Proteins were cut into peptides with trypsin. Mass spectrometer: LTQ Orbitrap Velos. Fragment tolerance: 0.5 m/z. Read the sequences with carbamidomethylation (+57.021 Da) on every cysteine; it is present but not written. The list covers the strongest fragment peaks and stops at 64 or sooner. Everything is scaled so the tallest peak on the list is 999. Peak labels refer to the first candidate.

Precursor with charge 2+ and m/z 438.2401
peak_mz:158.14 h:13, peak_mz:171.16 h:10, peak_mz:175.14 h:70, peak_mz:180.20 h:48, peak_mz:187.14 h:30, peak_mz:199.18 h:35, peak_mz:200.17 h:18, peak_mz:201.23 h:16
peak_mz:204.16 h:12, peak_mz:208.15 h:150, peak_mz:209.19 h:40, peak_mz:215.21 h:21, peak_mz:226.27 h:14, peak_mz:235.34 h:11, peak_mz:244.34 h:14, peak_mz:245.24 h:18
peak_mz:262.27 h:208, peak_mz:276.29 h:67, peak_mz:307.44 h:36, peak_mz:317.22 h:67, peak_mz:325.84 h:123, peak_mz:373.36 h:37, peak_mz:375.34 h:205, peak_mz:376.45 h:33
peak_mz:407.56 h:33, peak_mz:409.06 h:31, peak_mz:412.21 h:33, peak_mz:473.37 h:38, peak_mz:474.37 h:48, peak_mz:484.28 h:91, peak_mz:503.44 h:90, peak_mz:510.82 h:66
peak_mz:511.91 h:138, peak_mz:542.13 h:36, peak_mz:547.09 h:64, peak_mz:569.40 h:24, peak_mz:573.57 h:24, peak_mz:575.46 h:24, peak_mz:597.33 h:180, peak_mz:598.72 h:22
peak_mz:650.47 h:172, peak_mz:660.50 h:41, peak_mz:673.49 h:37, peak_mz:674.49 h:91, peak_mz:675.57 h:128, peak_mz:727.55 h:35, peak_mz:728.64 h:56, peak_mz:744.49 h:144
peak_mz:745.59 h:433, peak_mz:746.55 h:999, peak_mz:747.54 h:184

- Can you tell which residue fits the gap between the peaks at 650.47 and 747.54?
  gap=97.07; residue=proline (P); residue mass=97.05

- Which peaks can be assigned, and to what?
  - 262.27: y2
- 375.34: y3
- 747.54: y6
- 597.33: b5-NH3
- 650.47: y5
- 208.15: b2-H2O
- 325.84: y5^2
- 484.28: b4-NH3
- 503.44: y4
- 175.14: y1
- 473.37: a4
- 373.36: b3
- 673.49: a6
- 376.45: y3 M+1

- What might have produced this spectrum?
  QPFQLSR
Conf.: firm, 99%
Not ruled out: none in contention

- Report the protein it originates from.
  Acrosomal protein KIAA1210 (Kiaa1210, E9Q0C6), residues 1304 to 1310.